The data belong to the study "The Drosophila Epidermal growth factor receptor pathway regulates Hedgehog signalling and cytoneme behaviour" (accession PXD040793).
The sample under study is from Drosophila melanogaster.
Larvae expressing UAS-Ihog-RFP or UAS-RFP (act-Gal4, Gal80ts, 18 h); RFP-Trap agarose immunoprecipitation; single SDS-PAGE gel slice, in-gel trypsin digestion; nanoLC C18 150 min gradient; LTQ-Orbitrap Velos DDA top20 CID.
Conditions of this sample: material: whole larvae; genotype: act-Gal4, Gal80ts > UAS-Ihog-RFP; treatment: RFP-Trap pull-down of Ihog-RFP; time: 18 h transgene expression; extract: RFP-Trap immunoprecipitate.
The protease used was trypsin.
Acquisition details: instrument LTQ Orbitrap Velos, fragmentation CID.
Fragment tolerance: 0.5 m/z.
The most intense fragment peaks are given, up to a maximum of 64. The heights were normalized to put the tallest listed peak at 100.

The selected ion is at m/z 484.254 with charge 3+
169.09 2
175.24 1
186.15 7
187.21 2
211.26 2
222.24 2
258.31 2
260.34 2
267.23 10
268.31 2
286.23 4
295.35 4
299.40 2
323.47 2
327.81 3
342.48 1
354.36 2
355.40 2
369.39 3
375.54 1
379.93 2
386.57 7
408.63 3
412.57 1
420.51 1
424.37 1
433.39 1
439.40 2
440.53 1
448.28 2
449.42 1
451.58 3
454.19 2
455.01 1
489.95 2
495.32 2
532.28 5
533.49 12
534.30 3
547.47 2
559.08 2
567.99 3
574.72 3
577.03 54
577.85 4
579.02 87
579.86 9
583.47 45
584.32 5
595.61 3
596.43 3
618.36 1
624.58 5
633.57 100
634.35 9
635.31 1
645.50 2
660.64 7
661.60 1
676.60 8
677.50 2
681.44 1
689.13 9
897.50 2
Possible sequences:
* GQLSSGYILYGHR 99%
Chemical formula: C65H99N19O19 | Share of listed intensity explained: 43% | Cleavages seen: 6 of 12 | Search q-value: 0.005 | Order taken from the database: G1-Q2, S5-I8, G11-R13
Peak identities: 169.09: b2-NH3, 186.15: b2, 295.35: y2-NH3, 299.40: b3, 369.39: y3, 451.58: b9-H2O++, 532.28: y4, 533.49: y9++, 567.99: y10-H2O++, 577.03: y10++, 624.58: y11-H2O++, 633.57: y11++, 645.50: y5